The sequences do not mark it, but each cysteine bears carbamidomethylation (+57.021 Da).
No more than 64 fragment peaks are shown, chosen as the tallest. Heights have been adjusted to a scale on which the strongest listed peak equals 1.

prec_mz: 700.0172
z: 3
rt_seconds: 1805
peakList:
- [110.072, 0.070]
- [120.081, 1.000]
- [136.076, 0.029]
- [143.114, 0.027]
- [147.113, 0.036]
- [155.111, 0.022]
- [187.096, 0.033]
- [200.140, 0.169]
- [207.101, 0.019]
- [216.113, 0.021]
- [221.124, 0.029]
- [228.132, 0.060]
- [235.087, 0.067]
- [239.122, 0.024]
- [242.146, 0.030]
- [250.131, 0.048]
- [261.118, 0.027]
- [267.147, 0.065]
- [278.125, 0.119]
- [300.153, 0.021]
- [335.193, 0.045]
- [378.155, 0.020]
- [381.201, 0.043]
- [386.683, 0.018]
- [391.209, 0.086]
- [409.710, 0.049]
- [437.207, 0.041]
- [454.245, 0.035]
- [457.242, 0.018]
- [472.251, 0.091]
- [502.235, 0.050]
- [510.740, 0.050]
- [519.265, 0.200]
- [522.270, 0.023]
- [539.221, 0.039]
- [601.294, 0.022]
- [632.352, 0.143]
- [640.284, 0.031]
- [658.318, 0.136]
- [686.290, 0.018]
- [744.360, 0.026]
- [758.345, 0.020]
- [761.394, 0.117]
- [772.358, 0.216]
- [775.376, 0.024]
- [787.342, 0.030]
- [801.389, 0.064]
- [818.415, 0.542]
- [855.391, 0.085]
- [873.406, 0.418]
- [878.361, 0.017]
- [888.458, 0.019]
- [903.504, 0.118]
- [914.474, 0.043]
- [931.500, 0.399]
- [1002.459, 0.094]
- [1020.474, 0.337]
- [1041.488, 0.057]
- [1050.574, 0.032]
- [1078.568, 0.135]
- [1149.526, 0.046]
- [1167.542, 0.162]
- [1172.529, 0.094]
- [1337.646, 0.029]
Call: [+26.0157]-NHLQLEGLFFTNGEHTSK
Confidence in the match: 90%
Modifications: an acetaldehyde adduct on the N-terminus | Bonds covered: 15 of 17 | From protein: Apolipoprotein B-100 (APOB, P04114) | Location: 3569-3586 | Organism: Homo sapiens
Interpreted peaks:
m/z 147.113: y1 +K
m/z 335.193: y3 +TS
m/z 472.251: y4 +H
m/z 601.294: y5 +E
m/z 658.318: y6 +G
m/z 772.358: y7 +N
m/z 386.683: y7++
m/z 873.406: y8 +T
m/z 437.207: y8++
m/z 1020.474: y9 +F
m/z 510.740: y9++
m/z 1167.542: y10 +F
m/z 1337.646: y12 +GL
m/z 278.125: b2 +[+26.0157]-NH
m/z 391.209: b3 +L
m/z 519.265: b4 +Q
m/z 632.352: b5 +L
m/z 761.394: b6 +E
m/z 381.201: b6++
m/z 818.415: b7 +G
m/z 409.710: b7++
m/z 931.500: b8 +L
m/z 1078.568: b9 +F
m/z 454.245: y4-H2O
m/z 855.391: y8-H2O
m/z 1002.459: y9-H2O
m/z 1149.526: y10-H2O
m/z 744.360: b6-NH3
m/z 801.389: b7-NH3
m/z 914.474: b8-NH3
m/z 250.131: a2
m/z 903.504: a8
m/z 1050.574: a9
m/z 300.153: int(LEG)
m/z 110.072: imm. H
m/z 120.081: imm. F

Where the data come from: The sample was obtained from Homo sapiens. Experimental condition: material: amniotic fluid. The proteins underwent trypsin digestion. Instrument: Orbitrap Exploris 480.